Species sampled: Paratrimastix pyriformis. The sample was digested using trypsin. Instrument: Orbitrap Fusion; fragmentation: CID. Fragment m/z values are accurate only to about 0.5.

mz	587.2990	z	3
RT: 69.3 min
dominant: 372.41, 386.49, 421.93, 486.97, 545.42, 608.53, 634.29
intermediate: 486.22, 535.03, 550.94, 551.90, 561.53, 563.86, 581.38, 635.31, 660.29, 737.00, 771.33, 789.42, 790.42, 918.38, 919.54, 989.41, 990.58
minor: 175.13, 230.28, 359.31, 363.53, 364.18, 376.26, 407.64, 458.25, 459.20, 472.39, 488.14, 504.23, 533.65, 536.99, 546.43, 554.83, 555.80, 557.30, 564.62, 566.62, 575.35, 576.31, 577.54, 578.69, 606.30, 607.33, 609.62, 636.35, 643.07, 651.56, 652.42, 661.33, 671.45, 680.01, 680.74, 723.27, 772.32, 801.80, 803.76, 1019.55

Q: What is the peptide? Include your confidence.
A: (tmt)-EQFHAEEDSGLIR
Posterior probability: 99%
Alternative assignments: nothing close

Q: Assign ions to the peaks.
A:
- y1, 175.13
- y4, 458.25
- y5, 545.42
- y6, 660.29
- y7, 789.42
- y8, 918.38
- y9, 989.41
- y10++, 563.86
- b3, 634.29
- b4, 771.33
- b5++, 421.93
- b6++, 486.22
- b7++, 550.94
- b8++, 608.53
- b10++, 680.74
- b11++, 737.00
- b10-H2O++, 671.45
- a3, 606.30
- parent-H2O+++, 581.38
- y5 13C, 546.43
- b3 13C, 635.31
- y6 13C, 661.33
- y7 13C, 790.42
- y8 13C, 919.54